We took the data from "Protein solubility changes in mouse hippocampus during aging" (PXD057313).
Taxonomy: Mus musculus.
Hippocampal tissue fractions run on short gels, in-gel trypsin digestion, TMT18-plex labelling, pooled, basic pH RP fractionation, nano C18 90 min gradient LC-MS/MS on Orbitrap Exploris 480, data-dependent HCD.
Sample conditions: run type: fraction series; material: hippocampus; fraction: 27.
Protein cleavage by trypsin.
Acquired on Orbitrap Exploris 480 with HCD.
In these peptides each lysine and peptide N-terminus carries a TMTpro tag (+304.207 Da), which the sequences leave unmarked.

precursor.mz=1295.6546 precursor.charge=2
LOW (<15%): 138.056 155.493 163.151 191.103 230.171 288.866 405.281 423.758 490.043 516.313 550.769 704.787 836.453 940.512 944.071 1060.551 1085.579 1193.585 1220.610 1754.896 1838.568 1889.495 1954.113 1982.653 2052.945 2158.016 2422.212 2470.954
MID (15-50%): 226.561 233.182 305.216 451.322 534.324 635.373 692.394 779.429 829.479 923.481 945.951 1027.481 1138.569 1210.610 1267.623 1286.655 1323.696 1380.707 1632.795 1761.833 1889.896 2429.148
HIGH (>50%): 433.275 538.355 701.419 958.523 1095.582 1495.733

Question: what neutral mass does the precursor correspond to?
2589.295 Da, the result of (m/z minus 1.00728) times 2.

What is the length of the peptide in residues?
Peptide length = 18 residues.

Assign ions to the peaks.
1095.582 → y6
538.355 → y2
1495.733 → b12
958.523 → y5
433.275 → b1
701.419 → y3
1267.623 → b10
829.479 → y4
1632.795 → b13
1286.655 → parent-H2O++
534.324 → b2
1210.610 → y7
451.322 → y1
635.373 → b3
692.394 → b4
1138.569 → b9
305.216 → whole tag
1323.696 → y8
923.481 → b7
1761.833 → b14
779.429 → b5
1380.707 → b11
1889.896 → b15
405.281 → a1
940.512 → y5-H2O
2052.945 → b16
836.453 → b6
1193.585 → y7-NH3
516.313 → b2-H2O

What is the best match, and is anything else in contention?
QTTGSGSSQELDHEQYSK
Match probability: 0.99

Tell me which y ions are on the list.
y1, y2, y3, y4, y5, y6, y7 and y8.

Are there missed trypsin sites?
None were missed.

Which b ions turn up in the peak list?
b1, b2, b3, b4, b5, b6, b7, b9, b10, b11, b12, b13, b14, b15 and b16.